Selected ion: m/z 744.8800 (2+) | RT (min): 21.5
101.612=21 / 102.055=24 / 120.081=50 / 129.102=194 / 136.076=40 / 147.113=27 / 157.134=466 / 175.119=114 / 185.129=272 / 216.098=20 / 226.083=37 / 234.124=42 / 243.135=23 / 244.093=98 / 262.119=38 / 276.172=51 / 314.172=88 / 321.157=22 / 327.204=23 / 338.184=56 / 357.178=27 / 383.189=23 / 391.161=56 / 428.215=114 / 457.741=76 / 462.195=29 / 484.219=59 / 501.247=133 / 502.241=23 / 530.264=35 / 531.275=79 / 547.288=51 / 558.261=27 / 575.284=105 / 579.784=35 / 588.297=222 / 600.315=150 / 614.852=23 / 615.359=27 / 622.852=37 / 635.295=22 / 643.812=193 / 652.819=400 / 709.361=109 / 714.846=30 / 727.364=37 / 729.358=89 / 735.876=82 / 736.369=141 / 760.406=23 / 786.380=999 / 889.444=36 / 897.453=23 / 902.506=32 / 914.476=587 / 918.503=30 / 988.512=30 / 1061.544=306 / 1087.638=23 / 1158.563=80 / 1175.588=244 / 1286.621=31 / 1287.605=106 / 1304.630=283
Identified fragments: 175.12 -> y1 +R; 338.18 -> y2 +Y; 501.25 -> y3 +Y; 600.32 -> y4 +V; 729.36 -> y5 +E; 786.38 -> y6 +G; 914.48 -> y7 +K; 457.74 -> y7^2; 1061.54 -> y8 +F; 531.28 -> y8^2; 1175.59 -> y9 +N; 588.30 -> y9^2; 1304.63 -> y10 +E; 652.82 -> y10^2; 709.36 -> y11^2 +I; 185.13 -> b2 +AI; 314.17 -> b3 +E; 428.22 -> b4 +N; 575.28 -> b5 +F; 760.41 -> b7 +KG; 889.44 -> b8 +E; 988.51 -> b9 +V; 321.16 -> y2-NH3; 484.22 -> y3-NH3; 897.45 -> y7-NH3; 1158.56 -> y9-NH3; 579.78 -> y9-NH3^2; 1286.62 -> y10-H2O; 1287.61 -> y10-NH3; 643.81 -> y10-H2O^2; 558.26 -> b5-NH3; 157.13 -> a2; 547.29 -> a5; 735.88 -> precursor-H2O^2; 736.37 -> precursor-NH3^2; 216.10 -> int(EN-CO); 226.08 -> int(EN-H2O); 234.12 -> int(NF-CO); 243.14 -> int(IE); 244.09 -> int(EN); 262.12 -> int(NF); 276.17 -> int(FK); 357.18 -> int(IEN); 391.16 -> int(ENF); 102.06 -> Imm-E; 120.08 -> Imm-F; 136.08 -> Imm-Y
Likeliest peptide: AIENFKGEVYYR
Probability correct: 0.99
Molecular formula: C69H101N17O20
Explained intensity: 91%
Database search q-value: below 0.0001
Source protein: Phosphoribosylamine--glycine ligase (purD, Q6M079)
Organism: Methanococcus maripaludis

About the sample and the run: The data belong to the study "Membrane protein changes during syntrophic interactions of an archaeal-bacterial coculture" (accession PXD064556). The study's record names Nitratidesulfovibrio vulgaris str. Hildenborough and Methanococcus maripaludis S2. Conditions of this sample: treatment: monoculture; material: whole cells; medium: CCMA medium, anaerobic, 37 °C; time: stationary phase. Cleaved with trypsin. The mass spectrometer used was Orbitrap Exploris 480, with HCD as the fragmentation method.